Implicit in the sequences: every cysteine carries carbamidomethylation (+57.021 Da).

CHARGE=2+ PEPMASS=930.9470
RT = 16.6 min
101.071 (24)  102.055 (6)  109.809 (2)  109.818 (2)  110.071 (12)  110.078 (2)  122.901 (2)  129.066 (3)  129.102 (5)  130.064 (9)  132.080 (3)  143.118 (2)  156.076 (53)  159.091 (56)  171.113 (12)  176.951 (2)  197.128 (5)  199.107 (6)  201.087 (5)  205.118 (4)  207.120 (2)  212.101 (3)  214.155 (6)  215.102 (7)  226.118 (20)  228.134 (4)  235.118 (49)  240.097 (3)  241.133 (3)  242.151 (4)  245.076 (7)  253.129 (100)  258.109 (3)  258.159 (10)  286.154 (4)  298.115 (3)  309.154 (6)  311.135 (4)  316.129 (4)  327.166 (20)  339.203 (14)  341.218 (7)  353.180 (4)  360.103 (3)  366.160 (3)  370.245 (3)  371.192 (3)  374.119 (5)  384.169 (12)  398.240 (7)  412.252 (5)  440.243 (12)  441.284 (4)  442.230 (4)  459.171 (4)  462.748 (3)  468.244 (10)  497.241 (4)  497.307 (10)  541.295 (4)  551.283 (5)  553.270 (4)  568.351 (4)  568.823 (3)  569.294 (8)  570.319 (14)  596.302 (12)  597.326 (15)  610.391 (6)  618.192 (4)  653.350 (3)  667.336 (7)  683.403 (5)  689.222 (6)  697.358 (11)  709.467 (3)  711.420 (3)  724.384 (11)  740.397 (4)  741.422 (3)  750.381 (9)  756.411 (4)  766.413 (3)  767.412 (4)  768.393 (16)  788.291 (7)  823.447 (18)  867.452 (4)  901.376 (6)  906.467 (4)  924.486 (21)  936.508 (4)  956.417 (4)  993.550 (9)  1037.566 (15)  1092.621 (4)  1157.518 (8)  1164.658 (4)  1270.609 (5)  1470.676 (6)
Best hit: VDEDEEALKQLAEWVS, probability 0.90
Chemical formula: C81H125N19O31 | Theoretical neutral mass: 1859.8789 Da | Intensity explained: 15% | Precursor neutral mass: 1859.879 Da | Order not shown by the fragments: V1-D2, E3-D4, E5-A7, K9-Q10, A12-E13, V15-S16
Fragment assignments: {"immonium W": 159.091, "immonium Q": 101.071, "b10": 1157.518, "b7": 788.291, "b2": 215.102, "b13": 1470.676, "immonium E": 102.055, "b8": 901.376, "b11": 1270.609, "y2": 205.118, "b4": 459.171}

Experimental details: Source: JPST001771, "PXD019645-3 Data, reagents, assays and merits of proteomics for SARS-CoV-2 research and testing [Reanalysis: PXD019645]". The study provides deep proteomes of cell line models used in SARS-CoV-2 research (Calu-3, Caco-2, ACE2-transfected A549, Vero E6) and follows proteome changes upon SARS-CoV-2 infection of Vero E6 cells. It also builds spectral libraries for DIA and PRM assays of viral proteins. Sample details: material: cells. Protease for the digest: trypsin. These spectra were measured on Orbitrap Fusion Lumos.